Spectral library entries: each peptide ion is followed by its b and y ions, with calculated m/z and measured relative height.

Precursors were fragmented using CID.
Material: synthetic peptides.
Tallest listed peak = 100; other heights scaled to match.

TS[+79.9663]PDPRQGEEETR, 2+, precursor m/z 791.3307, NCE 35
276.167 3 [y2]
481.133 2 [b4]
534.252 1 [y4]
551.268 100 [y9^2+]
657.308 18 [y11^2+]
720.316 49 [y6]
1101.528 3 [y9]

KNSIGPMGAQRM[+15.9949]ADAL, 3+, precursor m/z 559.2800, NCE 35
203.139 3 [y2]
318.166 1 [y3]
428.721 3 [b9^2+]
443.261 2 [b4]
446.221 1 [y8^2+]
474.732 2 [y9^2+]
492.750 6 [b10^2+]
500.283 2 [b5]
536.238 2 [y5]
540.252 3 [y10^2+]
570.801 4 [b11^2+]
617.289 3 [y12^2+]
644.318 6 [b12^2+]
679.837 16 [b13^2+]
692.340 2 [y6]
717.347 2 [y14^2+]
728.376 2 [b7]
737.350 37 [b14^2+]
772.869 100 [b15^2+]
774.369 22 [y15^2+]
820.398 2 [y7]

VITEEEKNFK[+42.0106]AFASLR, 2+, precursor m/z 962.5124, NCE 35
288.203 1 [y2]
314.207 1 [b3]
375.235 9 [y3]
443.250 1 [b4]
446.272 12 [y4]
572.293 4 [b5]
593.341 23 [y5]
612.348 4 [y10^2+]
630.827 2 [b10^2+]
664.378 33 [y6]
666.346 1 [b11^2+]
676.870 4 [y11^2+]
701.335 10 [b6]
741.391 8 [y12^2+]
805.912 9 [y13^2+]
829.430 6 [b7]
834.483 38 [y7]
856.436 58 [y14^2+]
912.978 8 [y15^2+]
943.473 13 [b8]
981.552 41 [y8]
1090.542 8 [b9]
1095.595 100 [y9]
1223.690 46 [y10]
1260.647 11 [b10]
1331.684 9 [b11]
1352.732 28 [y11]
1478.753 7 [b12]
1481.775 10 [y12]
1549.790 6 [b13]
1610.817 4 [y13]
1636.822 1 [b14]
1711.865 7 [y14]
1749.906 3 [b15]

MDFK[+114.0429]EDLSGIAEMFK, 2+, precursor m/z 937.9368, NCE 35
294.181 9 [y2]
394.143 8 [b3]
425.222 19 [y3]
497.221 4 [b7^2+]
498.265 3 [y9^2+]
540.737 3 [b8^2+]
554.264 16 [y4]
555.779 3 [y10^2+]
569.248 2 [b9^2+]
620.300 3 [y11^2+]
625.301 60 [y5]
625.790 13 [b10^2+]
636.281 25 [b4]
661.308 4 [b11^2+]
725.830 1 [b12^2+]
738.385 15 [y6]
741.369 37 [y12^2+]
765.324 30 [b5]
791.350 4 [b13^2+]
795.407 62 [y7]
814.903 100 [y13^2+]
864.884 17 [b14^2+]
872.417 23 [y14^2+]
880.351 24 [b6]
882.439 65 [y8]
993.435 32 [b7]
995.523 27 [y9]
1080.467 22 [b8]
1110.550 63 [y10]
1137.488 5 [b9]
1239.593 65 [y11]
1250.572 36 [b10]
1321.609 15 [b11]
1450.652 13 [b12]
1481.730 3 [y12]
1581.692 13 [b13]
1728.761 9 [b14]
1743.826 2 [y14]

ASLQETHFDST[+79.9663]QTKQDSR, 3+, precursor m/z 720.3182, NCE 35
262.151 53 [y2]
317.169 2 [y5^2+]
367.693 2 [y6^2+]
377.178 1 [y3]
400.219 1 [b4]
431.723 10 [y7^2+]
457.722 1 [b8^2+]
505.237 6 [y4]
515.235 3 [b9^2+]
529.262 2 [b5]
558.751 1 [b10^2+]
565.746 6 [y9^2+]
630.309 3 [b6]
633.331 5 [y5]
696.793 11 [y11^2+]
734.379 3 [y6]
763.812 3 [b13^2+]
765.323 9 [y12^2+]
767.368 8 [b7]
815.846 12 [y13^2+]
827.859 2 [b14^2+]
862.438 3 [y7]
880.368 7 [y14^2+]
891.888 27 [b15^2+]
914.437 3 [b8]
944.397 2 [y15^2+]
949.402 100 [b16^2+]
992.918 1 [b17^2+]
1000.939 6 [y16^2+]
1029.464 12 [b9]
1116.496 2 [b10]
1130.484 1 [y9]
1425.568 1 [b12]
1526.616 1 [b13]

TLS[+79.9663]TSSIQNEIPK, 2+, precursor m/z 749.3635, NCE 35
215.139 4 [b2]
244.166 63 [y2]
357.250 21 [y3]
364.701 3 [y6^2+]
382.137 8 [b3]
421.243 2 [y7^2+]
464.759 3 [y8^2+]
483.185 4 [b4]
486.292 17 [y4]
508.275 5 [y9^2+]
558.798 12 [y10^2+]
570.217 7 [b5]
600.335 71 [y5]
642.298 32 [y11^2+]
657.249 12 [b6]
698.840 25 [y12^2+]
728.394 100 [y6]
770.333 4 [b7]
841.478 18 [y7]
898.392 10 [b8]
928.510 39 [y8]
1012.435 4 [b9]
1015.542 38 [y9]
1116.589 14 [y10]
1141.477 12 [b10]
1254.561 37 [b11]
1283.588 21 [y11]
1351.614 5 [b12]

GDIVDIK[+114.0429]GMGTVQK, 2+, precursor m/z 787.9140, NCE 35
275.171 5 [y2]
286.140 12 [b3]
374.240 7 [y3]
385.208 6 [b4]
475.287 10 [y4]
481.758 10 [y8^2+]
500.235 14 [b5]
532.309 34 [y5]
538.300 8 [y9^2+]
595.814 18 [y10^2+]
601.298 1 [b11^2+]
613.319 30 [b6]
645.348 24 [y11^2+]
663.349 13 [y6]
701.890 32 [y12^2+]
714.861 2 [b13^2+]
720.371 100 [y7]
759.403 9 [y13^2+]
855.457 28 [b7]
912.479 4 [b8]
962.509 63 [y8]
1043.519 17 [b9]
1075.593 23 [y9]
1100.541 5 [b10]
1190.620 49 [y10]
1201.588 5 [b11]
1289.688 4 [y11]
1300.657 11 [b12]
1428.715 12 [b13]

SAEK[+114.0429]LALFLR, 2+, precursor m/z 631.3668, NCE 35
288.119 36 [b3]
357.693 1 [b6^2+]
435.271 94 [y3]
487.769 28 [b8^2+]
530.257 35 [b4]
544.311 2 [b9^2+]
548.355 69 [y4]
552.332 50 [y8^2+]
587.851 8 [y9^2+]
619.393 100 [y5]
643.341 32 [b5]
714.378 36 [b6]
732.477 76 [y6]
827.462 57 [b7]
974.615 44 [y7]
1087.615 23 [b9]
1103.657 4 [y8]

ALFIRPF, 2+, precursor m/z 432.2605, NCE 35
166.086 5 [y1]
185.128 37 [b2]
263.139 7 [y2]
332.197 15 [b3]
340.200 34 [y5^2+]
349.721 2 [b6^2+]
396.742 4 [y6^2+]
419.240 13 [y3]
445.281 3 [b4]
532.324 24 [y4]
601.382 6 [b5]
679.393 100 [y5]
698.435 3 [b6]

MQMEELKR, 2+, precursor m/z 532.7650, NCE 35
175.119 8 [y1]
260.106 28 [b2]
273.174 1 [y4^2+]
303.214 5 [y2]
391.147 7 [b3]
403.215 10 [y6^2+]
416.298 10 [y3]
445.709 1 [b7^2+]
467.245 13 [y7^2+]
520.189 4 [b4]
545.341 13 [y4]
649.232 4 [b5]
674.383 30 [y5]
762.316 4 [b6]
805.424 100 [y6]
890.411 3 [b7]
933.482 7 [y7]

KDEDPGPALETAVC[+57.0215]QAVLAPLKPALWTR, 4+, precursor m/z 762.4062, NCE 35
370.167 2 [b7^2+]
372.214 2 [y6^2+]
405.685 3 [b8^2+]
436.261 3 [y7^2+]
462.246 11 [y3]
488.199 11 [b4]
526.748 12 [b10^2+]
541.329 16 [y9^2+]
575.330 17 [y4]
576.848 22 [y10^2+]
577.272 39 [b11^2+]
608.350 16 [y16^3+]
612.791 28 [b12^2+]
632.029 5 [y17^3+]
633.390 16 [y11^2+]
642.273 7 [b6]
662.325 31 [b13^2+]
665.712 21 [y18^3+]
682.924 24 [y12^2+]
708.726 5 [y19^3+]
718.443 11 [y13^2+]
739.326 1 [b7]
742.340 11 [b14^2+]
743.420 18 [y6]
746.421 4 [y20^3+]
782.472 21 [y14^2+]
802.451 4 [y22^3+]
806.370 6 [b15^2+]
810.363 13 [b8]
841.888 14 [b16^2+]
853.809 11 [y24^3+]
862.487 100 [y15^2+]
891.422 9 [b17^2+]
912.022 97 [y16^2+]
923.447 7 [b9]
924.486 6 [b26^3+]
947.540 44 [y17^2+]
973.508 2 [y27^3+]
983.483 23 [b19^2+]
984.599 8 [y8]
998.064 44 [y18^2+]
1052.490 7 [b10]
1062.585 21 [y19^2+]
1081.652 1 [y9]
1088.551 7 [b21^2+]
1119.127 5 [y20^2+]
1152.689 3 [y10]
1153.537 2 [b11]
1154.646 2 [y21^2+]
1224.574 4 [b12]
1323.643 2 [b13]